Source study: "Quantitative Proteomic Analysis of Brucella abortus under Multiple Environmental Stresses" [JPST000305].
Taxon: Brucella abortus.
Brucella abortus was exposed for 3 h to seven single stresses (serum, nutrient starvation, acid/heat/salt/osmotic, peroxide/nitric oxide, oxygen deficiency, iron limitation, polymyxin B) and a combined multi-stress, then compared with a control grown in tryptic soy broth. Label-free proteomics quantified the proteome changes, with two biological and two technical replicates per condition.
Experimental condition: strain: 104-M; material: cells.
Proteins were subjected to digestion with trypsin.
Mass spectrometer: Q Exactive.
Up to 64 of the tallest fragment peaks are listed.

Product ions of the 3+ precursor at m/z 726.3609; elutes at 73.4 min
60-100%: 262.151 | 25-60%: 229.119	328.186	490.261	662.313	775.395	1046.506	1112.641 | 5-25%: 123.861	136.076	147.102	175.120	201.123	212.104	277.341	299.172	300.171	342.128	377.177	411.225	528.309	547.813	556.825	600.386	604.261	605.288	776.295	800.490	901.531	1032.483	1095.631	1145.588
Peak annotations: 136.076 immonium Y; 175.120 y(1); 201.123 a(2); 229.119 b(2); 262.151 y(2); 328.186 b(3); 342.128 internal PED; 377.177 y(3); 490.261 y(4); 528.309 b(5); 604.261 internal PEDYV; 605.288 y(5); 662.313 y(6); 775.395 y(7); 1032.483 b(9); 1046.506 y(10); 1145.588 y(11)
Top candidate: VEVVTPEDYVGDVIGDLN(deam)SR
Conf.: almost certain
Molecular formula: C94H149N23O36 | Theoretical neutral mass: 2176.0536 Da | Precursor mass error: +3.4 ppm | Matched intensity: 71% | Cleavages seen: 12 of 19 | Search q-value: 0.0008 | Protein: Elongation factor G (fusA, Q57CQ5) | Location: 610-629 | Neutral mass: 2176.061 Da | Order not shown by the fragments: V1-E2, V4-T5, P6-Y9, G11-V13